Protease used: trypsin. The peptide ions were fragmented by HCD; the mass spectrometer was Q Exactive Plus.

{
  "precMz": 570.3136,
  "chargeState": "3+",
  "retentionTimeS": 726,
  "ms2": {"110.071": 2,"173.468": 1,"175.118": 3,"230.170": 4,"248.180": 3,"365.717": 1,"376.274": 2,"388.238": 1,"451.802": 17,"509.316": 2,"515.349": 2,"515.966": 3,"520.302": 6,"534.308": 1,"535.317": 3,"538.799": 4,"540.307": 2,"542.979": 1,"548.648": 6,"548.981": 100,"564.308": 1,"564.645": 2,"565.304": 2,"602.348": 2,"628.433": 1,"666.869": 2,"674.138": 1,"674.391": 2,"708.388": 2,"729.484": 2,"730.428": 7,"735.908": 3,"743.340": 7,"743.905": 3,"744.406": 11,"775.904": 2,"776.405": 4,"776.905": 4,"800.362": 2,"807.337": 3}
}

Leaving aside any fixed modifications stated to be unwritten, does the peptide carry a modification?
Yes; a TMT 6/10/11-plex tag on the N-terminus, oxidation on M1 and a TMT 6/10/11-plex tag on K10.

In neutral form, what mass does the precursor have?
Take the m/z, subtract 1.00728, multiply what remains by 3, and you get 1707.919 Da.

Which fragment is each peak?
175.118 is y1, 230.170 is tag ion, 451.802 is y6++, 509.316 is y7++, 515.349 is y2-NH3, 548.981 is parent-CH4SO+++, 564.308 is parent-H2O+++, 564.645 is parent-H2O+++ M+1, 602.348 is y9++, 628.433 is y3-NH3, 666.869 is y10++, 729.484 is y4-NH3, 743.340 is b5-CH4SO, 800.362 is b6-CH4SO, 807.337 is b5

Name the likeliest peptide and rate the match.
(tmt)-M(ox)EGEDGVTLK(tmt)R
Assignment confidence: 99%
Runners-up: none

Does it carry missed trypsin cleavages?
The sequence shows 1: after K10.

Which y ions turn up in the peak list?
y1, y6, y7, y9 and y10.